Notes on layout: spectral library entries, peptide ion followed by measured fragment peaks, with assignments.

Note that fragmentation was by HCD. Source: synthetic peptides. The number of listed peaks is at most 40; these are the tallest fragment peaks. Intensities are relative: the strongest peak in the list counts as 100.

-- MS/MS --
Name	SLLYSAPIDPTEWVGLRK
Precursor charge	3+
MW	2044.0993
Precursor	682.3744
MZ | Int. | assignment
705.891 | 100 | y12 2+
201.123 | 66 | b2
1085.610 | 61 | y9
173.129 | 59 | a2
326.171 | 49 | internal-PID
314.207 | 28 | b3
741.410 | 24 | y13 2+
543.309 | 21 | y9 2+
784.926 | 21 | y14 2+
1200.637 | 21 | y10
249.160 | 19 | internal-LY-CO
183.149 | 18 | internal-PI-CO
866.457 | 16 | y15 2+
600.823 | 15 | y10 2+
136.076 | 15 | immonium Y
473.320 | 11 | y4
1410.776 | 10 | y12
758.467 | 9 | y6
277.155 | 9 | internal-LY
397.209 | 8 | internal-APID
211.144 | 8 | internal-PI
304.129 | 7 | 
346.176 | 6 | internal-LYS-H2O
572.391 | 6 | y5
233.092 | 6 | internal-YS-H2O
922.997 | 5 | y16 2+
364.187 | 5 | internal-LYS
269.186 | 5 | 
1313.722 | 5 | y11
417.213 | 4 | 
957.516 | 4 | 
256.129 | 4 | internal-SAP
341.182 | 4 | 
887.510 | 3 | y7
697.390 | 3 | 
169.098 | 3 | internal-AP
251.102 | 3 | internal-YS
647.305 | 3 | 
245.077 | 3 | 
454.264 | 3 | 
Reliability: 0.99